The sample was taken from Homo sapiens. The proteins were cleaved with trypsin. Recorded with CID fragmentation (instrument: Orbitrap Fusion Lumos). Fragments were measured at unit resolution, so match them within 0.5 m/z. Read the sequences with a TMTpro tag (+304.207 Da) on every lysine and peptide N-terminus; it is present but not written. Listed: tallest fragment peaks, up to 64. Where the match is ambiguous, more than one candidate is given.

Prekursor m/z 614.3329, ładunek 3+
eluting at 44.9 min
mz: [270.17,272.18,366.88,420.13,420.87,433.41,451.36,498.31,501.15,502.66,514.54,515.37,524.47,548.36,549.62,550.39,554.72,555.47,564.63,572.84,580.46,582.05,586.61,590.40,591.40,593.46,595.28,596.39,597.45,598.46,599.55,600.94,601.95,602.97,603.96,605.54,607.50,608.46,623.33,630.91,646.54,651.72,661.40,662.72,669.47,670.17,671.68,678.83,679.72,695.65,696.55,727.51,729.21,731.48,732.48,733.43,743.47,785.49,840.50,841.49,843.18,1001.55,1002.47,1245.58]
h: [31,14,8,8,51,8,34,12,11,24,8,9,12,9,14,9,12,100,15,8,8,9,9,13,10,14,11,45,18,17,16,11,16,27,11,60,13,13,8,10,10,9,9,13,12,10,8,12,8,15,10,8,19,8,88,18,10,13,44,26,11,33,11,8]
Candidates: {"QIDAPGDPFPLNPR": 0.99}
PTMs: only the fixed ones; Monoisotopic mass: 1839.9804 Da; Precursor error: -1.9 ppm; Intensity explained: 45%; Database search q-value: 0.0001; From protein: Pre-rRNA-processing protein TSR1 homolog (TSR1, Q2NL82); Neutral mass: 1839.977 Da
Peak assignments:
| m/z | ion |
|---|---|
| 272.18 | y2 |
| 420.87 | y7++ |
| 433.41 | b1 |
| 555.47 | y10++ |
| 596.39 | y5 |
| 597.45 | y5 iso1 |
| 608.46 | precursor-H2O+++ |
| 623.33 | b9++ |
| 661.40 | b3 |
| 732.48 | b4 |
| 733.43 | b4 iso1 |
| 743.47 | y6 |
| 785.49 | b12++ |
| 840.50 | y7 |
| 841.49 | y7 iso1 |
| 1001.55 | b7 |
| 1002.47 | b7 iso1 |
| 1245.58 | b9 |